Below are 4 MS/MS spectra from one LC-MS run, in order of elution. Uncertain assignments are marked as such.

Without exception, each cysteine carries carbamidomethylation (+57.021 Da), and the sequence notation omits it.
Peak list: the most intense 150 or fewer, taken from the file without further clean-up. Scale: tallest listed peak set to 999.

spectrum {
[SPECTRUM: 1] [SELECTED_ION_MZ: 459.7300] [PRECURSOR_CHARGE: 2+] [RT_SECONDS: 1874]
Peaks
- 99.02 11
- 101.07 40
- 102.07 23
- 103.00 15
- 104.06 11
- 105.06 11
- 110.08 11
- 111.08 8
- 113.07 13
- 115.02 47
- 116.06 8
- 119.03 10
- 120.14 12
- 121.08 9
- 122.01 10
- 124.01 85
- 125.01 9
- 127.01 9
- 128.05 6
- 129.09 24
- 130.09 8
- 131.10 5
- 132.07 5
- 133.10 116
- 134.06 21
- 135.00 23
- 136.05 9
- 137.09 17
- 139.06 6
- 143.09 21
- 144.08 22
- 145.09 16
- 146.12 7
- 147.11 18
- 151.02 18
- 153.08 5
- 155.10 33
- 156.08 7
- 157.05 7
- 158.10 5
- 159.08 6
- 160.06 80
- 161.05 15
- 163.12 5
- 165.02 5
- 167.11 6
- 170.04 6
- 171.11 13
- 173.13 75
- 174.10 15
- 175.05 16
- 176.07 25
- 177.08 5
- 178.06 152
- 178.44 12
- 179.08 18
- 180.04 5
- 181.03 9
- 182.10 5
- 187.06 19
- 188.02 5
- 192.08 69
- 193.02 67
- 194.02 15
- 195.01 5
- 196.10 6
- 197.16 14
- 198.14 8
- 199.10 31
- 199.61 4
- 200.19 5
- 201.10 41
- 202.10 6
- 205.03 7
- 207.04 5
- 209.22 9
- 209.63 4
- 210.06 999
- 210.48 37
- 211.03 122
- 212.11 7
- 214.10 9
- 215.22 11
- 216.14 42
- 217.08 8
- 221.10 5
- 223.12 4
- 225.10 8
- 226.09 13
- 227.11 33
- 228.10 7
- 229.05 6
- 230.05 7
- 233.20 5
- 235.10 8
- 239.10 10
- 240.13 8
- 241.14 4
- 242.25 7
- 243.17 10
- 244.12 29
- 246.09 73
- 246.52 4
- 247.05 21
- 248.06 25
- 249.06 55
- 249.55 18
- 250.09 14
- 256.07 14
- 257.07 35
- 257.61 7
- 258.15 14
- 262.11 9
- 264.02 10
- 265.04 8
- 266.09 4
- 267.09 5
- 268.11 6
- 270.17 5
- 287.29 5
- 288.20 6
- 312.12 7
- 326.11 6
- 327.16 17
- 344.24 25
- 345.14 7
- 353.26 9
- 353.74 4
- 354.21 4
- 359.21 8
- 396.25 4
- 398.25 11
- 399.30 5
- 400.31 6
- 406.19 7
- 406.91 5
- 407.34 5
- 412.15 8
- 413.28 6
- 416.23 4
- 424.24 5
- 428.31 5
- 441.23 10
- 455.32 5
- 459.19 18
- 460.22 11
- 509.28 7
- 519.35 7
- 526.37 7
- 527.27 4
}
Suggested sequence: not identified

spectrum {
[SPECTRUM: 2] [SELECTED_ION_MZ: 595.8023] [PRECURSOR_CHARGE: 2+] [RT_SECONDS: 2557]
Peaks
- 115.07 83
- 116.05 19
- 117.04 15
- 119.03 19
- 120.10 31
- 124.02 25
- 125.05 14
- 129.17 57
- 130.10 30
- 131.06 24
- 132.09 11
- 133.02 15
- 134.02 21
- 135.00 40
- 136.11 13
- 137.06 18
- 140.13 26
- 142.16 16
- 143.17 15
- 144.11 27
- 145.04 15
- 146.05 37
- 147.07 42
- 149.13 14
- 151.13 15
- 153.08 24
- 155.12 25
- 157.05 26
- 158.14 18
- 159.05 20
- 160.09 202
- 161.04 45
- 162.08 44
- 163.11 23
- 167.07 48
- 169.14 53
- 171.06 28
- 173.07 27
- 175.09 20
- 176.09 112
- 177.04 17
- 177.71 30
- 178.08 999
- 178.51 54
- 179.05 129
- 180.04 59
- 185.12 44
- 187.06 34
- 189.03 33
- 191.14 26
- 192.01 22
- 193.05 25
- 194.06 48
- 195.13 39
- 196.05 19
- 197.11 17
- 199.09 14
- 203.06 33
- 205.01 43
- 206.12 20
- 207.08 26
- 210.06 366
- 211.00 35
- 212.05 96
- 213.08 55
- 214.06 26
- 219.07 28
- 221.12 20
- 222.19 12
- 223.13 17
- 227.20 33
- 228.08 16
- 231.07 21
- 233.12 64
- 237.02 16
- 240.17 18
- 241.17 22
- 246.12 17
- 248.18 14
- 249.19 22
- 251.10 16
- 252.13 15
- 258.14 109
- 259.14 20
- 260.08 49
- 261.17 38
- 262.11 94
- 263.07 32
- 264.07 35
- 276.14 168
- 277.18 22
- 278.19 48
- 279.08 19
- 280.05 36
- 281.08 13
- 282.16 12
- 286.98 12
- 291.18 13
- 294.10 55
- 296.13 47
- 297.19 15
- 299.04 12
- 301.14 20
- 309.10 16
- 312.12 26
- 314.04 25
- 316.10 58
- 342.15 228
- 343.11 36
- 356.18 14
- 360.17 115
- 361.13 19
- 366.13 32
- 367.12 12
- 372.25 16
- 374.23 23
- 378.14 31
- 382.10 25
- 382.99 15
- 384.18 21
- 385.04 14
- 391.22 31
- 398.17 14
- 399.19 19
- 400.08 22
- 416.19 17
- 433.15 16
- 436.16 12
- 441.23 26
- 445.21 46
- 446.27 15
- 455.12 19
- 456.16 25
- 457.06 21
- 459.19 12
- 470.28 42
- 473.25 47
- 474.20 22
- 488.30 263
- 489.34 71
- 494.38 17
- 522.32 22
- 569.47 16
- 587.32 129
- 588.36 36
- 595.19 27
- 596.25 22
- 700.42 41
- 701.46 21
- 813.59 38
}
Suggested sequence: ETM[+15.9949]IIVPDEK
Probability correct: 0.99
Modified residues: oxidation on M3
Elemental formula: C51H87N11O19S
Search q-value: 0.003
Fragment matches: 147.07 y1; 276.14 y2; 391.22 y3; 488.30 y4; 587.32 y5; 700.42 y6; 231.07 b2; 378.14 b3; 258.14 y2-18; 360.17 b3-18; 473.25 b4-18; 361.13 b3-18 M+1; 489.34 y4 M+1; 588.36 y5 M+1; 701.46 y6 M+1

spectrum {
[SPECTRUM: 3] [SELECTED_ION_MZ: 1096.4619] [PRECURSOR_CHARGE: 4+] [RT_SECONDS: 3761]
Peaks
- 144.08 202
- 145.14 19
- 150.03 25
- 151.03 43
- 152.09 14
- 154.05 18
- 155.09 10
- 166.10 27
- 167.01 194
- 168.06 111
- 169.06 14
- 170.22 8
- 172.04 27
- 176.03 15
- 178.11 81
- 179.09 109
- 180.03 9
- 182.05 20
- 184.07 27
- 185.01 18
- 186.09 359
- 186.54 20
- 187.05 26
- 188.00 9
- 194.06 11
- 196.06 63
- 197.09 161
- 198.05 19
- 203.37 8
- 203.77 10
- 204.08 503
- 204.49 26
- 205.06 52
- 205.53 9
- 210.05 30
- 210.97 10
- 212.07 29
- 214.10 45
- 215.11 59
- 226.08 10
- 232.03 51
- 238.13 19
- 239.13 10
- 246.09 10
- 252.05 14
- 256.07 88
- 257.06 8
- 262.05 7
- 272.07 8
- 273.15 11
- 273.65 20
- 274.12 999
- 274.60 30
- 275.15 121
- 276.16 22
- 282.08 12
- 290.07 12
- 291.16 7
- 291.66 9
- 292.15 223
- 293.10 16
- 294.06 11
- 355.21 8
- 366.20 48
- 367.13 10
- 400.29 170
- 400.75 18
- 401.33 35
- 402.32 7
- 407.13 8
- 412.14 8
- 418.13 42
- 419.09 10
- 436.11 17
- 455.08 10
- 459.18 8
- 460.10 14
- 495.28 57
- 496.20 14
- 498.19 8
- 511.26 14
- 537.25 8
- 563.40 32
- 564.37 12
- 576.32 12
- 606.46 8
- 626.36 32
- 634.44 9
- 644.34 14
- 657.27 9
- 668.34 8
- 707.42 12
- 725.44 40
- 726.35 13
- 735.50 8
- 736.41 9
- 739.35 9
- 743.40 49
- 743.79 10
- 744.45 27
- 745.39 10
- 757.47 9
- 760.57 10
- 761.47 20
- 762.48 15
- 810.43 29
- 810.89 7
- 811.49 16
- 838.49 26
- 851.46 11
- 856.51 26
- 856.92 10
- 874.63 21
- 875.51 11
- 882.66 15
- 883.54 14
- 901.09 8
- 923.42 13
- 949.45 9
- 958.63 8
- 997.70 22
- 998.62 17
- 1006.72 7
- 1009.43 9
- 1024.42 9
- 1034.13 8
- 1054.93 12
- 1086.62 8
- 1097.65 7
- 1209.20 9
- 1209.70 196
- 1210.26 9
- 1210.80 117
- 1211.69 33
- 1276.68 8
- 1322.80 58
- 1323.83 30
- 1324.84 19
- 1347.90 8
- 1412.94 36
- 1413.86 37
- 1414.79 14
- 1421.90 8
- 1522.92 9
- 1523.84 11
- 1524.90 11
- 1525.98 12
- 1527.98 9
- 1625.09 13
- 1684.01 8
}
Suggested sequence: unknown

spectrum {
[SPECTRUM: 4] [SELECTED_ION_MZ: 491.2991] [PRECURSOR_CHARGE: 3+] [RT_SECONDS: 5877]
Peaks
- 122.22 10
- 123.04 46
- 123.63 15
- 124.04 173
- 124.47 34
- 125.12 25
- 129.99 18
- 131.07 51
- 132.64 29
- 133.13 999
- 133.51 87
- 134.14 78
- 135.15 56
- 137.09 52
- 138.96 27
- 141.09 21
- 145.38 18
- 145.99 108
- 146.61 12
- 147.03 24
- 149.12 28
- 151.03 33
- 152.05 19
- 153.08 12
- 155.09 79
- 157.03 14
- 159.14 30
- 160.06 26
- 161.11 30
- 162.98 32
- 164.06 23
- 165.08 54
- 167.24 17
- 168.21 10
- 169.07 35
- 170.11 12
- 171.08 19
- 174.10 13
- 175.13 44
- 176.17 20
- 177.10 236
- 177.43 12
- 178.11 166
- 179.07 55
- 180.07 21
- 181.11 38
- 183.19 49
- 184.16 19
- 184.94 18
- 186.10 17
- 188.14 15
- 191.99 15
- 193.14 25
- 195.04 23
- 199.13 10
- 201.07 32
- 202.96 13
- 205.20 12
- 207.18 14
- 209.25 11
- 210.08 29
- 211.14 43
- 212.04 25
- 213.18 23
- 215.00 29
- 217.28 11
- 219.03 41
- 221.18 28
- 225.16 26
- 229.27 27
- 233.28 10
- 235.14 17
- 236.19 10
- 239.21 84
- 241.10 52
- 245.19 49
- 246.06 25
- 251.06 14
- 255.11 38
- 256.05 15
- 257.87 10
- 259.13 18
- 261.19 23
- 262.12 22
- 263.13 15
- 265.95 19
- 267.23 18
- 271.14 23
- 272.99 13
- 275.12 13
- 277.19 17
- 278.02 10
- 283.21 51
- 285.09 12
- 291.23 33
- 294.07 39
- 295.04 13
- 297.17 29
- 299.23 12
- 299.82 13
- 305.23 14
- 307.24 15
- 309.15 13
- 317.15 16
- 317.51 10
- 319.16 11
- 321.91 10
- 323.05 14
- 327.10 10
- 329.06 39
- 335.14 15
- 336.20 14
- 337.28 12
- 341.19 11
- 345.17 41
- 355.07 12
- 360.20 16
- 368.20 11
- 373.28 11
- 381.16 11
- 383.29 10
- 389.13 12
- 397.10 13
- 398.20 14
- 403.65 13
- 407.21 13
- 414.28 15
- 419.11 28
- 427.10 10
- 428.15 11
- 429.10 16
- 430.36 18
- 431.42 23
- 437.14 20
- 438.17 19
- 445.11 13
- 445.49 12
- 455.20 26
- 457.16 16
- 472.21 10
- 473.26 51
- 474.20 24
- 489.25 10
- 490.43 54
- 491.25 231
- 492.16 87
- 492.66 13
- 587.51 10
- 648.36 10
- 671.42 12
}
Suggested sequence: no confident match

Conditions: The peptides come from proteins digested with trypsin. Fragmentation mode: HCD. Fragment masses are of low resolution, good to about 0.5 m/z.